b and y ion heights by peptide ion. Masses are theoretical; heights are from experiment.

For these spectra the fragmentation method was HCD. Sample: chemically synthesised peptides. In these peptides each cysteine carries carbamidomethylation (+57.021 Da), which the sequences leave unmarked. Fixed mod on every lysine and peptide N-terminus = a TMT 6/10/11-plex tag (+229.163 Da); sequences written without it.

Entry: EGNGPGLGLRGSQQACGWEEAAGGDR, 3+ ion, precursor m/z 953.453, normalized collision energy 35
175.119  1000 = y1
1250.573  750 = y25++
1342.620  630 = b25++
546.263  560 = y6
1157.048  550 = b20++
1092.526  480 = b19++
675.306  390 = y7
359.213  370 = b1
1047.449  360 = y10
934.965  350 = b17++
826.439  330 = b15++
854.457  330 = b7
587.299  320 = b4
790.921  310 = b14++
530.277  300 = b3
1165.041  300 = y23++
1207.480  290 = y11
906.455  280 = b16++
1028.005  280 = b18++
1278.517  280 = y12
741.373  260 = b6
1192.566  260 = b21++
911.478  250 = b8
1136.530  230 = y22++
804.348  220 = y8
404.189  190 = y4
590.835  160 = b10++
1024.562  160 = b9
475.226  150 = y5
726.891  150 = b13++
1002.951  140 = y19++
990.428  130 = y9
1228.085  130 = b22++
416.234  120 = b2
1222.062  120 = y24++
1678.687  110 = y16
1406.575  100 = y13
1256.595  70 = b23++
662.862  60 = b12++
974.440  60 = y18++
290.146  50 = y2
347.167  50 = y3
917.898  50 = y17++
1059.493  50 = y20++
1088.003  50 = y21++
1621.666  40 = y15
1285.106  30 = b24++
1580.834  30 = b14

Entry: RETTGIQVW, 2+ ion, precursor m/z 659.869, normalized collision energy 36
508.290  1000 = b7++
1015.573  280 = b7
887.515  270 = b6
205.097  240 = y1
444.261  170 = b6++
774.431  170 = b5
387.719  150 = b5++
304.166  70 = y2
557.825  70 = b8++
386.271  40 = b1
1114.642  30 = b8
515.314  20 = b2
359.208  10 = b4++
717.409  10 = b4

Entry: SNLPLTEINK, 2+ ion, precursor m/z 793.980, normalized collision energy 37
431.245  1000 = b2
544.329  650 = b3
1043.630  400 = y7
490.319  350 = y2
376.276  280 = y1
317.202  270 = b1
603.403  220 = y3
833.493  180 = y5
984.556  140 = b7
754.466  130 = b5
732.445  120 = y4
855.514  80 = b6
641.382  70 = b4
946.577  50 = y6
1097.640  40 = b8
1156.714  30 = y8
1211.683  20 = b9
1270.757  20 = y9

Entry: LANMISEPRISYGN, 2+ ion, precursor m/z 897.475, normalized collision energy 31
806.416  1000 = y7
988.534  780 = b7
343.254  390 = b1
659.375  317 = b4
414.291  268 = b2
528.334  244 = b3
772.459  244 = b5
831.448  171 = b13++
859.491  171 = b6
1022.490  146 = y9
621.347  122 = b9++
1380.658  98 = y12
1451.695  98 = y13
1135.574  73 = y10
133.061  49 = y1
190.082  49 = y2
677.889  49 = b10++
721.405  49 = b11++
802.937  49 = b12++
935.458  49 = y8
1266.615  49 = y11
353.146  24 = y3
440.178  24 = y4

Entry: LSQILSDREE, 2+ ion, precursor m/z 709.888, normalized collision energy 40
433.204  1000 = y3
558.345  780 = b3
343.254  510 = b1
671.429  510 = b4
430.286  260 = b2
1076.522  220 = y9
571.840  180 = b8++
784.513  180 = b5
986.572  140 = b7
748.347  120 = y6
635.263  100 = y5
861.431  80 = y7
148.060  60 = y1
548.231  60 = y4
636.361  60 = b9++
871.545  60 = b6
989.490  50 = y8
277.103  30 = y2

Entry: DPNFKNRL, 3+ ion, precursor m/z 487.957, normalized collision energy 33
559.338  1000 = y7++
345.197  679 = b1
530.813  71 = b5++
556.293  36 = b3
587.835  36 = b6++

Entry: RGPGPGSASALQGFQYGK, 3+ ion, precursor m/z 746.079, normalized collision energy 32
596.361  1000 = y3
654.865  990 = b12++
433.297  960 = y2
683.375  680 = b13++
534.293  670 = b10++
590.835  600 = b11++
724.419  540 = y4
928.509  520 = y6
820.939  480 = b15++
756.910  430 = b14++
597.367  290 = b4
498.775  240 = b9++
376.276  180 = y1
871.488  160 = y5
1056.568  150 = y7
902.471  110 = b16++
1180.664  100 = b11
1067.579  90 = b10
455.259  70 = b8++
386.271  60 = b1
362.713  40 = y4++
419.740  40 = b7++
528.787  40 = y7++
909.510  40 = b8
1169.652  40 = y8
1308.722  40 = b12
1365.744  40 = b13
443.293  30 = b2
585.329  30 = y8++
930.981  30 = b17++
996.542  30 = b9
299.187  20 = b4++
436.247  20 = y5++
820.436  20 = y14++
1512.812  20 = b14
298.684  10 = y3++
751.441  10 = b6
838.473  10 = b7

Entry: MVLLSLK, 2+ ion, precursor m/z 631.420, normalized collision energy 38
361.211  1000 = b1
460.279  790 = b2
573.363  660 = b3
576.392  640 = y3
376.276  600 = y1
689.476  400 = y4
686.447  350 = b4
802.560  330 = y5
489.360  280 = y2
901.628  220 = y6
773.479  200 = b5
886.563  40 = b6

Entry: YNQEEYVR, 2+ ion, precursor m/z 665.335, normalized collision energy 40
175.119  1000 = y1
893.420  540 = b5
764.378  340 = b4
635.335  280 = b3
437.251  240 = y3
566.293  240 = y4
393.234  220 = b1
507.276  220 = b2
937.437  140 = y7
1056.484  140 = b6
274.187  90 = y2
695.336  50 = y5
823.394  50 = y6